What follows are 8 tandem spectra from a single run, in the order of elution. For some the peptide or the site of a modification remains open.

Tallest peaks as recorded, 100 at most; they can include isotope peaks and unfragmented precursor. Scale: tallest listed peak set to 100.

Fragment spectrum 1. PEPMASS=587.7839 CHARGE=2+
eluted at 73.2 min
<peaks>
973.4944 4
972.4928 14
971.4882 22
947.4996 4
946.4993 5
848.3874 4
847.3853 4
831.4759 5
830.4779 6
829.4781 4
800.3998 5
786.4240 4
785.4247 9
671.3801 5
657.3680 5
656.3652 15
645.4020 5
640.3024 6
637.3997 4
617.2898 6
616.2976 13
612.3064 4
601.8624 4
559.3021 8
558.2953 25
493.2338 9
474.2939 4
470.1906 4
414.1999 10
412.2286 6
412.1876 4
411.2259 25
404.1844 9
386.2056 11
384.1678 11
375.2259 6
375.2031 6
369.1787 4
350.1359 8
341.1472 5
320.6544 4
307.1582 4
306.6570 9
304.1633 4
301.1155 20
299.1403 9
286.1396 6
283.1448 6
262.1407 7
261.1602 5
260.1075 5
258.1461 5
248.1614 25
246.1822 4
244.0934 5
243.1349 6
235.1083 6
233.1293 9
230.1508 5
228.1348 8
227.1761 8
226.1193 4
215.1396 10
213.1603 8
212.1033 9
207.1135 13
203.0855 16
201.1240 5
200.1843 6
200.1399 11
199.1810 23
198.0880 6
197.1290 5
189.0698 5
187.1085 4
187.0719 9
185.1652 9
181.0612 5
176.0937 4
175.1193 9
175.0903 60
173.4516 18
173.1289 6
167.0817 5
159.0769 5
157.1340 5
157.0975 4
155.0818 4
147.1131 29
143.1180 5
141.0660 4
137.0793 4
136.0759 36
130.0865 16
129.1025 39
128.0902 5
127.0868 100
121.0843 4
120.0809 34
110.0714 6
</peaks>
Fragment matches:
147.11: y1
248.16: y2
411.23: y3
558.30: y4
671.38: y5
785.42: y6
971.49: y8
203.09: b2
260.11: b3
129.10: y1-H2O
130.09: y1-NH3
230.15: y2-H2O
175.09: a2
301.12: int GEN
375.20: int NIF
412.19: int FYT
414.20: int GENI
120.08: F immonium
136.08: Y immonium
121.08: F immonium iso1
137.08: Y immonium iso1
176.09: a2 iso1
412.23: y3 iso1
559.30: y4 iso1
786.42: y6 iso1
972.49: y8 iso1
973.49: y8 iso2
Proposed peptide: AMGENIFYTK as its M+1 isotope
How sure: 0.99
Close rivals: n/a
Chemical formula: C53H80N12O16S | From protein: Putative glycogen debranching enzyme GlgX (HMPREF0397_1371, D5RDT6)

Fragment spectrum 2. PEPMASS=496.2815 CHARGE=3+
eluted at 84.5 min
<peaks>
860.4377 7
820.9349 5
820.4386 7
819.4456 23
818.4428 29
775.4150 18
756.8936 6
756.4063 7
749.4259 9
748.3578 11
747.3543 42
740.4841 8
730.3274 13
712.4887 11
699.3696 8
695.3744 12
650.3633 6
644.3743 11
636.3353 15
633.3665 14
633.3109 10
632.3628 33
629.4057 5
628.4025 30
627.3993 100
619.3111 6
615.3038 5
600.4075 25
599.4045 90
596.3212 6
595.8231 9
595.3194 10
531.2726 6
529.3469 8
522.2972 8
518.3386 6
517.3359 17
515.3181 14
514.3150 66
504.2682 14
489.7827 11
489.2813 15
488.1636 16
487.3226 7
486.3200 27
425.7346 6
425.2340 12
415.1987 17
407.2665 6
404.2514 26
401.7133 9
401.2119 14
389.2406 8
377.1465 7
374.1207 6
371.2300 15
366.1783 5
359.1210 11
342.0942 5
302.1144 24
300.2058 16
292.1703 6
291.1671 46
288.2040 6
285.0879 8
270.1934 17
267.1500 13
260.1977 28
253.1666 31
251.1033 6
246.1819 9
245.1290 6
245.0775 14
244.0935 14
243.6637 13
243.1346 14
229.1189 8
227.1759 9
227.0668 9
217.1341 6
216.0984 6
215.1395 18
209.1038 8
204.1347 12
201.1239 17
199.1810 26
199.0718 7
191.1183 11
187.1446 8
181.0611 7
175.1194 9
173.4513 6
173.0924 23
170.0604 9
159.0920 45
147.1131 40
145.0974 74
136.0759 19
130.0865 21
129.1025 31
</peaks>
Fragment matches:
147.11: y1
260.20: y2
389.24: y3
504.27: y4
633.31: y5
747.35: y6
860.44: y7
270.19: b2
514.32: b4
627.40: b5
740.48: b6
129.10: y1-H2O
130.09: y1-NH3
371.23: y3-H2O
615.30: y5-H2O
730.33: y6-NH3
253.17: b2-NH3
175.12: b3-H2O++
486.32: a4
599.40: a5
712.49: a6
359.12: int NED
374.12: int EDE
488.16: int NEDE
487.32: a4 iso1
515.32: b4 iso1
600.41: a5 iso1
628.40: b5 iso1
629.41: b5 iso2
748.36: y6 iso1
Proposed peptide: IRPFLINEDELK
How sure: 0.99
Close rivals: n/a
Chemical formula: C68H111N17O20 | From protein: Pyruvate:ferredoxin (Flavodoxin) oxidoreductase (nifJ, A0A3P1VZP4)

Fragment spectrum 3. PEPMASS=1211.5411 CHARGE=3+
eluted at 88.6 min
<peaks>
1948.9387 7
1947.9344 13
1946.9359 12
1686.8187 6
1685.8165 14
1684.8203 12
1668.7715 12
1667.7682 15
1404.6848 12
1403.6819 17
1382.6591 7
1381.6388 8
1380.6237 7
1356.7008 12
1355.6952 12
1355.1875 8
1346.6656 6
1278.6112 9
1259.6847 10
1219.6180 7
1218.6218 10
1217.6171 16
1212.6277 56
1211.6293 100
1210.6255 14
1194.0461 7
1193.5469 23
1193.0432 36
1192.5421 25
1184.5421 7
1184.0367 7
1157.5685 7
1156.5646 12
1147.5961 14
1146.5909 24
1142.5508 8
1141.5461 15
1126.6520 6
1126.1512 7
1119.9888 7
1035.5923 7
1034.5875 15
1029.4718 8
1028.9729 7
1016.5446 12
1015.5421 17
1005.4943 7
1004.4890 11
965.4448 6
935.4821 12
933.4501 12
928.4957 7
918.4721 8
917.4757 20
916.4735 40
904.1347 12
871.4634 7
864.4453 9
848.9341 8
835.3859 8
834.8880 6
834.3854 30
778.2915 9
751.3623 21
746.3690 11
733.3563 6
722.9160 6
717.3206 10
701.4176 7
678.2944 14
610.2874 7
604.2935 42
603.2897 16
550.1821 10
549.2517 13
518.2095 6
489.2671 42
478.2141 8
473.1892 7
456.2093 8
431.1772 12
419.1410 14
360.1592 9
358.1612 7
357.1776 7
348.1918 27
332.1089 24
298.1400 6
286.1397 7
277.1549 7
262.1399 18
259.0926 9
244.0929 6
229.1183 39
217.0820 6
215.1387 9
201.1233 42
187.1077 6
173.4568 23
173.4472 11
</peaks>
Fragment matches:
262.14: y2
478.21: y4
549.25: y5
678.29: y6
834.39: y8
933.45: y9
1004.49: y10
1141.55: y11
1278.61: y12
1667.77: y15
1028.97: y19++
1192.54: y22++
229.12: b2
360.16: b3
778.29: b7
1184.04: y22-NH3++
201.12: a2
286.14: int GVE
332.11: int SED
357.18: int GVEA
358.16: int VEE
419.14: int SSED
431.18: int SEDV
456.21: int PTEGA
473.19: int EDVE
835.39: y8 iso1
1005.49: y10 iso1
1029.47: y19++ iso1
1142.55: y11 iso1
1184.54: y22-NH3++ iso1
1193.04: y22++ iso1
1193.55: y22++ iso2
1194.05: y22++ iso3
1668.77: y15 iso1
Proposed peptide: DIMSSEDVEEIPTEGAFNPEYHHAVGVEASEDK as its M+1 isotope
How sure: 0.99
Close rivals: n/a
Chemical formula: C155H231N39O60S | From protein: Protein GrpE (grpE, D5RES1)

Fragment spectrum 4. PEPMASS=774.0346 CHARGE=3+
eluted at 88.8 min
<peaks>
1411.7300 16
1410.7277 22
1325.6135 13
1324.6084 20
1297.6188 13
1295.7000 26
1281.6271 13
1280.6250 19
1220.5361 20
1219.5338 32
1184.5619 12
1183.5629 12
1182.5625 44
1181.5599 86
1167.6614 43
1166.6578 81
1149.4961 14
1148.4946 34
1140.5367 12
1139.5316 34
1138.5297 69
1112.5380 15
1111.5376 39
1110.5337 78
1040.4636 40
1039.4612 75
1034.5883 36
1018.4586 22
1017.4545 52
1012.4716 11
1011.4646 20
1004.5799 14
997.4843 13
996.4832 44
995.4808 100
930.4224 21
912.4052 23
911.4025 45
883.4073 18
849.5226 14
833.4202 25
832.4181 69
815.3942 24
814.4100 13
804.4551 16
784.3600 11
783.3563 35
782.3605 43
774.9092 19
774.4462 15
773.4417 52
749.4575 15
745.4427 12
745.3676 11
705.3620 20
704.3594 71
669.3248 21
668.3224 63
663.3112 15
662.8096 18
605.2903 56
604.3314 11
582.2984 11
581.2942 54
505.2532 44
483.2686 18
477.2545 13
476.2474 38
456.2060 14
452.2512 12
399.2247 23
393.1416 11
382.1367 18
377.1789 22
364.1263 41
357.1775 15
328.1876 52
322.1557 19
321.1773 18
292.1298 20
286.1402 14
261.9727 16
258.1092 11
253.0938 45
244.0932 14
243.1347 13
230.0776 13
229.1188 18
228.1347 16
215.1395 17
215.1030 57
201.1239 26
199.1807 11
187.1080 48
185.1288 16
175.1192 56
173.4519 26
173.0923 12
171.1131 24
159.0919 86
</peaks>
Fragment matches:
175.12: y1
377.18: y3
476.25: y4
605.29: y5
704.36: y6
832.42: y7
995.48: y8
1181.56: y9
1280.63: y10
505.25: b4
668.32: b5
782.36: b6
911.40: b7
456.21: b7++
1039.46: b8
1138.53: b9
1324.61: b10
662.81: b10++
814.41: y7-H2O
815.39: y7-NH3
477.25: a4
883.41: a7
1011.46: a8
1110.53: a9
187.11: int VS
201.12: int VE-CO
228.13: int QV
229.12: int VE
244.09: int NE
258.11: int EQ
292.13: int YQ
328.19: int VEV
357.18: int EQV
159.09: W immonium
663.31: b10++ iso1
669.32: b5 iso1
705.36: y6 iso1
833.42: y7 iso1
912.41: b7 iso1
996.48: y8 iso1
997.48: y8 iso2
1012.47: a8 iso1
1040.46: b8 iso1
1111.54: a9 iso1
1112.54: a9 iso2
1139.53: b9 iso1
1140.54: b9 iso2
1182.56: y9 iso1
1183.56: y9 iso2
1184.56: y9 iso3
1281.63: y10 iso1
1325.61: b10 iso1
Proposed peptide: RSNFYNEQVWYQVEVSDR as its M+1 isotope
How sure: 0.99
Close rivals: n/a
Chemical formula: C103H147N29O33 | From protein: Lipoprotein (HMPREF0397_1998, D5RFL3)

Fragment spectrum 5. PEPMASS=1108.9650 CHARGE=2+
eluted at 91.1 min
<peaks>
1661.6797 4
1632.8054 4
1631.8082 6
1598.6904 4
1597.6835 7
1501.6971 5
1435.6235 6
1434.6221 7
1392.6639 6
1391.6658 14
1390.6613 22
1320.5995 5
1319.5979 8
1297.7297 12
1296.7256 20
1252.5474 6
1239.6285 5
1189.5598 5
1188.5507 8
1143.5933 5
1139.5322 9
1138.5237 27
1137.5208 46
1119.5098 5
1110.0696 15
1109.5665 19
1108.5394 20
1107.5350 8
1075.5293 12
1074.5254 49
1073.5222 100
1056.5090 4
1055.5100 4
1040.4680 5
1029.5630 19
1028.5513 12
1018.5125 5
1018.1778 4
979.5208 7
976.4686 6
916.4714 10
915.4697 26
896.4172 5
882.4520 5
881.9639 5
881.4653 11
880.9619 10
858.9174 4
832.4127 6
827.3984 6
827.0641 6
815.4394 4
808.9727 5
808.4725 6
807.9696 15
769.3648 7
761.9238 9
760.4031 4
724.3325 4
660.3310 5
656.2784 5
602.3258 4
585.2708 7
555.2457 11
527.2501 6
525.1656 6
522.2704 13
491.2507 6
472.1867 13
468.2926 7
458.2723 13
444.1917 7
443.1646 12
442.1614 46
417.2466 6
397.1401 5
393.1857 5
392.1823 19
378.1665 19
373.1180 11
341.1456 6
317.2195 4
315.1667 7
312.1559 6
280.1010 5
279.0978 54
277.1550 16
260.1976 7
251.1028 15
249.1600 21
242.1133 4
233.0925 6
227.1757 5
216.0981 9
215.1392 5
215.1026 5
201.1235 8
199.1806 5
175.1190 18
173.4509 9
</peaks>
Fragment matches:
175.12: y1
522.27: y4
724.33: y6
896.42: y8
1040.47: y10
1137.52: y11
1252.55: y12
1661.68: y15
279.10: b2
442.16: b3
555.25: b4
458.27: y4-CH4SO
660.33: y6-CH4SO
832.41: y8-CH4SO
976.47: y10-CH4SO
1073.52: y11-CH4SO
1119.51: y11-H2O
1188.55: y12-CH4SO
1319.60: y13-CH4SO
1434.62: y14-CH4SO
1597.68: y15-CH4SO
251.10: a2
527.25: a4
242.11: int PGS
392.18: int DYL
525.17: int YDMD
280.10: b2 iso1
393.19: int DYL iso1
443.16: b3 iso1
1074.53: y11-CH4SO iso1
1075.53: y11-CH4SO iso2
1138.52: y11 iso1
1139.53: y11 iso2
1189.56: y12-CH4SO iso1
1320.60: y13-CH4SO iso1
1435.62: y14-CH4SO iso1
1598.69: y15-CH4SO iso1
Proposed peptide: YDYLYDMDPGSTASDLM(+15.99)SR as its M+1 isotope
How sure: 0.99
Close rivals: n/a
Chemical formula: C94H138N22O36S2 | From protein: Organic solvent tolerance protein OstA (HMPREF0397_0253, D5RAL8)

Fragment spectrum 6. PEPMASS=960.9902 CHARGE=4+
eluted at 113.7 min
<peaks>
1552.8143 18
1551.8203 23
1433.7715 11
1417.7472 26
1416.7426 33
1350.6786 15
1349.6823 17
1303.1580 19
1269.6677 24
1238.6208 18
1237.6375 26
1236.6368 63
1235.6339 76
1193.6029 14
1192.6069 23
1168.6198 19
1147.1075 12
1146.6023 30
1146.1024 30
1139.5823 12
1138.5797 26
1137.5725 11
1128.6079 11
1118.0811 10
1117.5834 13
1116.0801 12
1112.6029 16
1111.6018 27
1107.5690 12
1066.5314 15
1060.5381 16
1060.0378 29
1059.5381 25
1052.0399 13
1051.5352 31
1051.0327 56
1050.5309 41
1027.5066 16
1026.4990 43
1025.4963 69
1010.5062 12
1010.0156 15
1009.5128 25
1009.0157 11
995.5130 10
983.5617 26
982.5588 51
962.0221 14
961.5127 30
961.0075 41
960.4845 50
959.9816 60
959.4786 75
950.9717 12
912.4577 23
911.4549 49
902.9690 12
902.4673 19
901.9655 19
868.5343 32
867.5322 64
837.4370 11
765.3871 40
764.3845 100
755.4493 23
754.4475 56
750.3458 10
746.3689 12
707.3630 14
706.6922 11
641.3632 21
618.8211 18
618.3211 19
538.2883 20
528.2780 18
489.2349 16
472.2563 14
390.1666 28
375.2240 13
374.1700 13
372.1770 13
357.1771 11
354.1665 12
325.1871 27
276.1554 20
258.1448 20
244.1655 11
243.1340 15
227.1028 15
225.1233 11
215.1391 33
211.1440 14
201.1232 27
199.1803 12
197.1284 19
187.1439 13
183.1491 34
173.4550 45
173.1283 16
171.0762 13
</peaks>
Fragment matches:
276.16: y2
375.22: y3
538.29: y4
764.38: y6
911.45: y7
1025.50: y8
1138.58: y9
1235.63: y10
618.32: y10++
1349.68: y11
528.28: b4
641.36: b5
754.45: b6
867.53: b7
982.56: b8
1111.60: b9
1168.62: b10
1269.67: b11
1416.74: b12
837.44: b14++
901.97: b15++
1009.02: b17++
1059.54: b18++
706.69: b18+++
1116.08: b19++
258.14: y2-H2O
746.37: y6-H2O
950.97: b16-NH3++
1050.53: b18-H2O++
1107.57: b19-NH3++
960.48: p++++
173.13: int VT-CO
183.15: int PI-CO
187.14: int TL-CO
197.13: int TL-H2O
201.12: int VT
211.14: int PI
215.14: int TL
225.12: int IE-H2O
227.10: int PE
243.13: int IE
325.19: int NPI
374.17: int FPE
390.17: int PEY
472.26: int PINF
489.23: int PEYV
618.82: y10++ iso1
755.45: b6 iso1
765.39: y6 iso1
868.53: b7 iso1
902.47: b15++ iso1
902.97: b15++ iso2
912.46: y7 iso1
983.56: b8 iso1
1009.51: b17++ iso1
1010.02: b17++ iso2
1026.50: y8 iso1
1027.51: y8 iso2
1051.03: b18-H2O++ iso1
1051.54: b18-H2O++ iso2
1052.04: b18-H2O++ iso3
1060.04: b18++ iso1
1060.54: b18++ iso2
1112.60: b9 iso1
1139.58: y9 iso1
1236.64: y10 iso1
1237.64: y10 iso2
1350.68: y11 iso1
1417.75: b12 iso1
Proposed peptide: ERIELLIDEGTFKEEDVTLTSANPINFPEYVEK as its M+2 isotope
How sure: 0.98
Close rivals: n/a
Chemical formula: C172H268N40O59 | From protein: Acetyl-coenzyme A carboxylase carboxyl transferase subunit beta (accD, Q8RGA0)

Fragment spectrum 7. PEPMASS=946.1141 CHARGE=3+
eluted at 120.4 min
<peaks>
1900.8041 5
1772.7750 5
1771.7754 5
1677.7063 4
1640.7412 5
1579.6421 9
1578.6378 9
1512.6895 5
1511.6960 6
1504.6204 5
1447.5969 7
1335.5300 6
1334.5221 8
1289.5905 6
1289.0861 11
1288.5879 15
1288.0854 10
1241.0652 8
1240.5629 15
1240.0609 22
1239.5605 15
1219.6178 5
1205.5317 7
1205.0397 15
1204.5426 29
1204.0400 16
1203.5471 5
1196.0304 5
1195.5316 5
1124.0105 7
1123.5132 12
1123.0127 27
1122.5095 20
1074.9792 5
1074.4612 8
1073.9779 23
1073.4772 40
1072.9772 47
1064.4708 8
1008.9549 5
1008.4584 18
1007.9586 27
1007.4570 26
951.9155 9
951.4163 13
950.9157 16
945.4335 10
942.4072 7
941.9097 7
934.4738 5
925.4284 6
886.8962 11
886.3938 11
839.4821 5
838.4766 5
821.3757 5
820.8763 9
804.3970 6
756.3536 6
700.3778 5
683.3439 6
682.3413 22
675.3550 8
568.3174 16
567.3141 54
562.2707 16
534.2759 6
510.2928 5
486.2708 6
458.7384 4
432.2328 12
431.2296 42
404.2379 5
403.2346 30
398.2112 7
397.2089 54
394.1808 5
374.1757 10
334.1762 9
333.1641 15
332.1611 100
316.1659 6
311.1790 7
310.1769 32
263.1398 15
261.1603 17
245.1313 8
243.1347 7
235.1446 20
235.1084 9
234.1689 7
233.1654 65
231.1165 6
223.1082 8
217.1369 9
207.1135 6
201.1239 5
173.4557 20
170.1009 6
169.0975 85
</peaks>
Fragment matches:
310.18: y2
397.21: y3
510.29: y4
567.31: y5
682.34: y6
925.43: y8
1511.70: y13
756.35: y13++
1640.74: y14
820.88: y14++
1771.78: y15
886.39: y15++
950.92: y16++
1007.46: y17++
1072.98: y18++
1122.51: y19++
1204.04: y20++
1239.56: y21++
1288.09: y22++
261.16: b2
941.91: y16-H2O++
1064.47: y18-NH3++
1195.53: y20-NH3++
233.17: a2
169.10: int PA
201.12: int IS
207.11: int AY-CO
217.14: int ML-CO
231.12: int VM
235.11: int AY
235.14: int YV-CO
243.13: int LE
245.13: int ML
263.14: int YV
316.17: int FPA
332.16: int PAY
334.18: int AYV
374.18: int MLE
394.18: int YVM
431.23: int PAYV
562.27: int PAYVM
675.36: int PAYVML
170.10: int PA iso1
234.17: a2 iso1
311.18: y2 iso1
333.16: int PAY iso1
398.21: y3 iso1
432.23: int PAYV iso1
568.32: y5 iso1
683.34: y6 iso1
821.38: y14++ iso1
886.90: y15++ iso1
942.41: y16-H2O++ iso1
951.42: y16++ iso1
951.92: y16++ iso2
1007.96: y17++ iso1
1008.46: y17++ iso2
1008.95: y17++ iso3
1073.48: y18++ iso1
1073.98: y18++ iso2
1123.01: y19++ iso1
1123.51: y19++ iso2
1124.01: y19++ iso3
1196.03: y20-NH3++ iso1
1204.54: y20++ iso1
1205.04: y20++ iso2
1205.53: y20++ iso3
1240.06: y21++ iso1
1240.56: y21++ iso2
1241.07: y21++ iso3
1288.59: y22++ iso1
1289.09: y22++ iso2
1289.59: y22++ iso3
1512.69: y13 iso1
1772.78: y15 iso1
Proposed peptide: LFPAYVMLEMEATREENEN(+0.98)GISYK as its M+1 isotope
How sure: 0.80
Close rivals: n/a

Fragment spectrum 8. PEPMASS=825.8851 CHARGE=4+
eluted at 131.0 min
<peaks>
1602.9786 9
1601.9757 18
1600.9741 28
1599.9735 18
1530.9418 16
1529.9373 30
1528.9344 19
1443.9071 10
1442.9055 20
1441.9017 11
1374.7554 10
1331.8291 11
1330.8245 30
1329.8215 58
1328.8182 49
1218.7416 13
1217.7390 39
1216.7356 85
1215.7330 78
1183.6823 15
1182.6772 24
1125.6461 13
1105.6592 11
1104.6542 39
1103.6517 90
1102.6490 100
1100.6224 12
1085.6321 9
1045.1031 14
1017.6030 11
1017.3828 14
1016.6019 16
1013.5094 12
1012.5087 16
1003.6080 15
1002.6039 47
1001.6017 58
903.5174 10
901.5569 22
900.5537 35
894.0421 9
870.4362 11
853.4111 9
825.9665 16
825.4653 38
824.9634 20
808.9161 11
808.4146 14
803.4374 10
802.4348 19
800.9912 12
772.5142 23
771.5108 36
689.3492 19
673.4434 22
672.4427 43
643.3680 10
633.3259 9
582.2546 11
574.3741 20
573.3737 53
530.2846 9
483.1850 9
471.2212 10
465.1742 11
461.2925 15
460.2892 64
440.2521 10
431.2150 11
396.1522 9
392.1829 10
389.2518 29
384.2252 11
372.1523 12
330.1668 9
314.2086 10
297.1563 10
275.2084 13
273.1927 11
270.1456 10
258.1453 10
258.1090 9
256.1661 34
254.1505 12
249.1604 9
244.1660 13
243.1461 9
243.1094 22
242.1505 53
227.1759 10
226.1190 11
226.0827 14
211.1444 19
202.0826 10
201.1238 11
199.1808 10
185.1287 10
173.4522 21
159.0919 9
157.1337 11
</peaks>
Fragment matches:
244.17: y2
689.35: y6
802.43: y7
1125.65: y10
1182.68: y11
808.41: y14++
1017.38: b8
159.09: W immonium
803.44: y7 iso1
808.92: y14++ iso1
1183.68: y11 iso1
Proposed peptide: IWDEDDNEYIDYIC(+57.02)SWGPLILGHNHPK as its M+1 isotope
How sure: 0.90
Close rivals: n/a
Chemical formula: C150H211N37O46S | From protein: Glutamate-1-semialdehyde 2,1-aminomutase (hemL, Q8RFY7)

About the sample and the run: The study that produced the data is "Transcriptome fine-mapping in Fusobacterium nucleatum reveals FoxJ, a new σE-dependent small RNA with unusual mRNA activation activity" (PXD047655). In terms of species, the sample is from Fusobacterium nucleatum subsp. nucleatum ATCC 23726. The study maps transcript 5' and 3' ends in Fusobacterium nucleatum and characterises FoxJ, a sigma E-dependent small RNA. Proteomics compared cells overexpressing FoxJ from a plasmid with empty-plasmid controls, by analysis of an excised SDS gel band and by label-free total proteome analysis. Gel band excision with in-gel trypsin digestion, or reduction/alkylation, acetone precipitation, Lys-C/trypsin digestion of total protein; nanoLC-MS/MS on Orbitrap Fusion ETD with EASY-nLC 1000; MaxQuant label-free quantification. Recorded for this sample: strain: ATCC 23726; material: cells; genome: NZ_CP028109.1. Digestion was done with trypsin. Run on Orbitrap Fusion, fragmented with HCD.